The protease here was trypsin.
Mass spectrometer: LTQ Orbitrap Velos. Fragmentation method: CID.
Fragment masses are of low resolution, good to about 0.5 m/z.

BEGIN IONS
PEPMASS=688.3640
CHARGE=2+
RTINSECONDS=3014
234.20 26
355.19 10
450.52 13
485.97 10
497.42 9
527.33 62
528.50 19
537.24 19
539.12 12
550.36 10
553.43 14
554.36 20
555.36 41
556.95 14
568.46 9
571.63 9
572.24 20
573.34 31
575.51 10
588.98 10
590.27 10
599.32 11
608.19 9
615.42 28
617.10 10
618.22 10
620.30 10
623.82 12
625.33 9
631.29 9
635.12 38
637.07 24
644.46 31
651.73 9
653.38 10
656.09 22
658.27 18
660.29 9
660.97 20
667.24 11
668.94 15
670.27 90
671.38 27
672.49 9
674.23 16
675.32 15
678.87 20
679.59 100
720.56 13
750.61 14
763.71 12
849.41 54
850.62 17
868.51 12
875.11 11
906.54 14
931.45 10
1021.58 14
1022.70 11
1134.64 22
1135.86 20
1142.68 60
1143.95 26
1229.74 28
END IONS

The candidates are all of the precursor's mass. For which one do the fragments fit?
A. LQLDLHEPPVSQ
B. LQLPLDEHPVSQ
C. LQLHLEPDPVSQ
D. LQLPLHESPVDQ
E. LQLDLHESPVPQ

Choose A, LQLDLHEPPVSQ.

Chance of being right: 99%
Peak identities: y2 (234.20), b3 (355.19), y5 (527.33), y5 isotope (528.50), a5 (555.36), p-H2O²⁺ (679.59), b6 (720.56), b7 (849.41), y8 (906.54), y9 (1021.58), y9 isotope (1022.70), y10 (1134.64), b10 (1142.68), b11 (1229.74)